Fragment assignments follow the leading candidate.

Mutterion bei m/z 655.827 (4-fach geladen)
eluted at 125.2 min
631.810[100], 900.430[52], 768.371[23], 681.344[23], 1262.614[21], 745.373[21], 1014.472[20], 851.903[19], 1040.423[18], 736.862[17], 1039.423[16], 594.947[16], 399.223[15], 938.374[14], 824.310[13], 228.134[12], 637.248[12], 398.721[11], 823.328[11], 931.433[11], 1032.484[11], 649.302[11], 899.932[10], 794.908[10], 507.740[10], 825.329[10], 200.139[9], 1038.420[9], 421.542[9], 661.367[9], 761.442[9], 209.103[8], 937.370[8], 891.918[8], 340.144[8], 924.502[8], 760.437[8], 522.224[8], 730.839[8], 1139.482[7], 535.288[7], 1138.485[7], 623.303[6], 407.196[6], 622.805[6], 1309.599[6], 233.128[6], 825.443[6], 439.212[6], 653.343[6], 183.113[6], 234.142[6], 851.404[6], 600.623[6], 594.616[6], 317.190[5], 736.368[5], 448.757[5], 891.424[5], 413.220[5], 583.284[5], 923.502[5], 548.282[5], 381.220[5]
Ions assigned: y2 = 234.14; y5 = 535.29; y12++ = 583.28; y13 = 1262.61; y13++ = 631.81; y13+++ = 421.54; y14++ = 681.34; y15++ = 745.37; y16++ = 794.91; b2 = 209.10; b3 = 340.14; b4 = 439.21; b6 = 653.34; b7 = 768.37; b8 = 931.43; b9 = 1032.48; y13-H2O++ = 622.81; y15-H2O++ = 736.37; y15-NH3++ = 736.86; b9-H2O = 1014.47; b9-H2O++ = 507.74; VQ-CO internal = 200.14; VQ internal = 228.13; y13-H2O++ isotope = 623.30
Candidates, best first: {"AHMVTLDYTVQVPGTGRDGSPGFSK": "firm"}
PTMs: none | Elemental formula: C114H178N32O37S | Calculated monoisotopic mass: 2619.2751 Da | Bonds covered: 13 of 24 | Protein: Glycine N-methyltransferase (Gnmt, Q9QXF8) | Position in protein: 214-238 | Species: Mus musculus | Observed mass: 2619.279 Da | Residues whose order the peaks leave open: A1-H2, T5-L6, G14-S20, P21-F23, S24-K25
Likely co-fragmented peptide: YPIEHGIITNWDDMEK, 3+, precursor 654.31. Ions: y3 = 407.20; y4 = 522.22; y5 = 637.25; y6 = 823.33; b8 = 923.50; y7 = 937.37; y8 = 1038.42

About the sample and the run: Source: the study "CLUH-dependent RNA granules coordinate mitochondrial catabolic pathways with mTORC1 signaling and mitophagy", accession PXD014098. The sample comes from Mus musculus. Sample conditions: material: primary hepatocytes; genotype: liver-specific Cluh knockout. The peptides result from digestion with trypsin. Spectra were recorded on Q Exactive using HCD fragmentation.